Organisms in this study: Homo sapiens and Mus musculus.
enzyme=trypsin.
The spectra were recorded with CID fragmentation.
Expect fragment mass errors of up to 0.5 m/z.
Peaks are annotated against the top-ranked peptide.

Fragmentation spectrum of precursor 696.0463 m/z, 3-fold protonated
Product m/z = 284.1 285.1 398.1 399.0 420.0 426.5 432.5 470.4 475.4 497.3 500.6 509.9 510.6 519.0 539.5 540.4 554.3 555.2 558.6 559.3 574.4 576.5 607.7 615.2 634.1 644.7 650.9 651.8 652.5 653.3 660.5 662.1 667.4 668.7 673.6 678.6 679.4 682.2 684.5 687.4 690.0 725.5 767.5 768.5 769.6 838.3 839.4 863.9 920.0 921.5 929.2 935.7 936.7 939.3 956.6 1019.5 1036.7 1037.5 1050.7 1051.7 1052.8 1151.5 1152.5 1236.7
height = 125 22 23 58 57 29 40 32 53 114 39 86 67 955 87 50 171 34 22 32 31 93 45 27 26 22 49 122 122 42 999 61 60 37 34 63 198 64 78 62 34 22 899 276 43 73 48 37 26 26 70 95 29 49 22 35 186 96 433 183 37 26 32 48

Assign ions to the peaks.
{"497.3": "y4", "554.3": "y5", "667.4": "y6", "470.4": "y9²⁺", "1036.7": "y10", "519.0": "y10²⁺", "1151.5": "y11", "576.5": "y11²⁺", "660.5": "y13²⁺", "426.5": "b2", "539.5": "b3", "652.5": "b4", "935.7": "b7", "1050.7": "b8", "574.4": "b9²⁺", "956.6": "b17²⁺", "509.9": "y10-H2O²⁺", "651.8": "y13-NH3²⁺ or y13-H2O²⁺", "555.2": "y5+i", "653.3": "b4+i", "936.7": "b7+i", "1037.5": "y10+i", "1051.7": "b8+i"}

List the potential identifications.
[+229.1629]-PVILDPADPTGNLGHNAR
Confidence: almost certain, 99%
Runners-up: n/a